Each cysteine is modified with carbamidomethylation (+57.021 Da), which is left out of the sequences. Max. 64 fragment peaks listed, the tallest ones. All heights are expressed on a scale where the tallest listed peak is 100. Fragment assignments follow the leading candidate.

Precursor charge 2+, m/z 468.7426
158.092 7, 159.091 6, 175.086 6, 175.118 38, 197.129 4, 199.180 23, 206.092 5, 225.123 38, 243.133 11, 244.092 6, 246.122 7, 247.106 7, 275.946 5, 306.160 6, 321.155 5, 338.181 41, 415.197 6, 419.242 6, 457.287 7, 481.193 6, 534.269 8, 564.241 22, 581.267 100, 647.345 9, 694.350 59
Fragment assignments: 158.092 = y1-NH3; 175.118 = y1; 225.123 = b2-H2O; 243.133 = b2; 244.092 = int. NE; 321.155 = y2-NH3; 338.181 = y2; 564.241 = y4-NH3; 581.267 = y4; 694.350 = y5
Candidate: [+42.0106]-SLINEYR
Confidence in the match: 0.99
Competing matches: none
PTMs: acetylation on the N-terminus
Monoisotopic mass: 935.4712 Da
Precursor error: -0.6 ppm
Bond coverage: 4 of 6
Protein match: MvaT (mvaT, Q9HW86)
Position in protein: 2-8
Protein's organism: Pseudomonas aeruginosa
Order taken from the database: S1-L2, N4-E5

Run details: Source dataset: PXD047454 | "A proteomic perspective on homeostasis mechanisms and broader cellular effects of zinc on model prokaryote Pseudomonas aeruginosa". Sample source (organism): Pseudomonas aeruginosa PAO1. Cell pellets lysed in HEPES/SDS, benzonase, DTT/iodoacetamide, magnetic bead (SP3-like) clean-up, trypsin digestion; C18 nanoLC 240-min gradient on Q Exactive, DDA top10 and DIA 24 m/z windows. Recorded for this sample: material: cells; medium: M9 minimal medium; time: 16 h (mid-log phase). The peptides result from digestion with trypsin. The data come from Q Exactive.